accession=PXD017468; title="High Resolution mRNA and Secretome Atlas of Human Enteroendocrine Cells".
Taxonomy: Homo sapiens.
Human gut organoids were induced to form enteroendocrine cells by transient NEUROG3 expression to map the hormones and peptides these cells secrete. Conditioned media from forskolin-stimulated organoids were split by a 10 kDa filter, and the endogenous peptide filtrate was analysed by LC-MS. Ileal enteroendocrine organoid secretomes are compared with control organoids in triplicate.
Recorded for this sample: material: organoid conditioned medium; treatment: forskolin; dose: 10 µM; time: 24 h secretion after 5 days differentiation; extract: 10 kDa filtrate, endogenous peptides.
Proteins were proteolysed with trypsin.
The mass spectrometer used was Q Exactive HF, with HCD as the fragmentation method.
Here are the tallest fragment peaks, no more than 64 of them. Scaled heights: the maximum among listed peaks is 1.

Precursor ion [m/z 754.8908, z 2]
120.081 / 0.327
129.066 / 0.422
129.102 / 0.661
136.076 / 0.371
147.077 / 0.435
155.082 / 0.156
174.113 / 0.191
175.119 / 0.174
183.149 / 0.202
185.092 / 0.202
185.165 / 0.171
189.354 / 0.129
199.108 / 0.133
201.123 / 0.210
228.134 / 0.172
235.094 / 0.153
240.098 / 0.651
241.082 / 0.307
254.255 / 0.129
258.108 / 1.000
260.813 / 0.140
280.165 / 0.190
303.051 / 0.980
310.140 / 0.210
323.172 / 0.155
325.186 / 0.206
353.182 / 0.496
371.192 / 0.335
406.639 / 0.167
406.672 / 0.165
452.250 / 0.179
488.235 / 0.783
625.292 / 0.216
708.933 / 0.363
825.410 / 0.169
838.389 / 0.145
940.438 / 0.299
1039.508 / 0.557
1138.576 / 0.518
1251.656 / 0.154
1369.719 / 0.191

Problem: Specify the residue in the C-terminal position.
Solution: Residue: glutamate (E).

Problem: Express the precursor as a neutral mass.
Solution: It is 1507.767 Da, since (m/z − 1.00728) × 2 gives that value.

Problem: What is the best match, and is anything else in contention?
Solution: EQIVVDLSHPGVSE (confidence 90%)

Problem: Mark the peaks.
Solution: 155.082 is int. PG; 201.123 is int. LS; 235.094 is y_2; 240.098 is b_2-18; 241.082 is b_2-17; 258.108 is b_2; 353.182 is b_3-18; 371.192 is b_3; 452.250 is b_4-18; 488.235 is y_5; 625.292 is y_6; 825.410 is y_8; 940.438 is y_9; 1039.508 is y_10; 1138.576 is y_11; 1251.656 is y_12

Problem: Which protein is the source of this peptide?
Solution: UDP-glucose 6-dehydrogenase (UGDH, O60701), residues 374 to 387.

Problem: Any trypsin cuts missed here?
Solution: The peptide contains none.